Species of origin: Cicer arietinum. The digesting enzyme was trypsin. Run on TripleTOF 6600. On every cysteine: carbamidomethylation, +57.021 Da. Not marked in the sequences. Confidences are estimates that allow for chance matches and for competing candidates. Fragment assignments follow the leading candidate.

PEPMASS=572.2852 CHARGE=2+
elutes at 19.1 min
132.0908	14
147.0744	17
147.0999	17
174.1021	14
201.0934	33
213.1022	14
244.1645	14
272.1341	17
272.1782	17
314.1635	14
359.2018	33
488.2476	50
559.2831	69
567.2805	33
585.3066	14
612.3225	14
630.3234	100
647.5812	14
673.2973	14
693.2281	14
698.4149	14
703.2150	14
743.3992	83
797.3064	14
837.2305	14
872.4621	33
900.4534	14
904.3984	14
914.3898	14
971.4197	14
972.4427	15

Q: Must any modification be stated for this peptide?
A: The answer is no.

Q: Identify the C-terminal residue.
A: R = arginine.

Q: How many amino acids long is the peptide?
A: It contains 11 residues.

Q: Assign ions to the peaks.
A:
y3	359.2018
y4	488.2476
y5	559.2831
y6	630.3234
y7	743.3992
y8	872.4621
b6-H2O	567.2805

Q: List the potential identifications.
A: EAAELAAESPR (prob. 99%)

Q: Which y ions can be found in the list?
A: y3, y4, y5, y6, y7 and y8.

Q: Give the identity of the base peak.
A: Peak m/z 630.3234 -> y6: the last 6 residues (AAESPR), charge 1+.

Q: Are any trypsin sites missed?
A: The peptide contains none.

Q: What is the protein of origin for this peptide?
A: Clathrin heavy chain (LOC101505351, A0A1S2Y6N8), residues 391 to 401.